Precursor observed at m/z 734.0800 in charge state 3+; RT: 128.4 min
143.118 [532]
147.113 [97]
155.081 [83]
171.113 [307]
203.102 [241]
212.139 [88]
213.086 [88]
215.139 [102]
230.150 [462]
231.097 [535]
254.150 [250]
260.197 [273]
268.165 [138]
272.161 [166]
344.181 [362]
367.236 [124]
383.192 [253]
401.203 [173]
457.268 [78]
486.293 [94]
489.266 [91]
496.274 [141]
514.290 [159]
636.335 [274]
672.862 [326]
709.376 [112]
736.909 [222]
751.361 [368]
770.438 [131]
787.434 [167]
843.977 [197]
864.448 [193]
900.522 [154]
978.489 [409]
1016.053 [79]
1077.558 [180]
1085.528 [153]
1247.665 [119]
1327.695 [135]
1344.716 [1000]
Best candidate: GITEIITKPGLVNLDFNDIK 99%
Modified residues: none | Chemical formula: C100H166N24O31 | Calculated mass: 2199.2151 Da | Precursor mass error: +1.4 ppm | Share of listed intensity explained: 95% | Bonds covered: 16 of 19 | Order not fixed by the main ion series: G1-I2, G10-L11, N17-D18
Peak labels: 147.113 y1, 260.197 y2, 489.266 y4, 636.335 y5, 751.361 y6, 864.448 y7, 978.489 y8, 1077.558 y9, 1247.665 y11, 1344.716 y12, 672.862 y12++, 736.909 y13++, 787.434 y14++, 843.977 y15++, 900.522 y16++, 171.113 b2, 272.161 b3, 401.203 b4, 514.290 b5, 1327.695 y12-NH3, 254.150 b3-H2O, 383.192 b4-H2O, 496.274 b5-H2O, 143.118 a2, 486.293 a5, 155.081 PG internal, 203.102 TE-CO internal, 212.139 TK-H2O internal, 213.086 TE-H2O internal, 215.139 IT internal, 230.150 TK internal, 231.097 TE internal, 268.165 PGL internal, 344.181 ITE internal, 367.236 PGLV internal, 457.268 ITEI internal

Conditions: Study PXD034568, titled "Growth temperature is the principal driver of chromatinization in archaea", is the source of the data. The study asks what drives the large variation in nucleoid-associated protein (NAP) abundance across archaea, combining phylogenomics with quantitative proteomics. This deposit holds whole-cell extract proteomes of Methanomassiliicoccus luminyensis, used to measure relative NAP investment as a fraction of total protein. Conditions of this sample: organism: Methanomassiliicoccus luminyensis; strain: DSM 25720; material: cells; extract: whole cell extract; time: 10 days growth. Proteolytic enzyme: trypsin. Spectra were acquired by HCD fragmentation; the instrument was Q Exactive.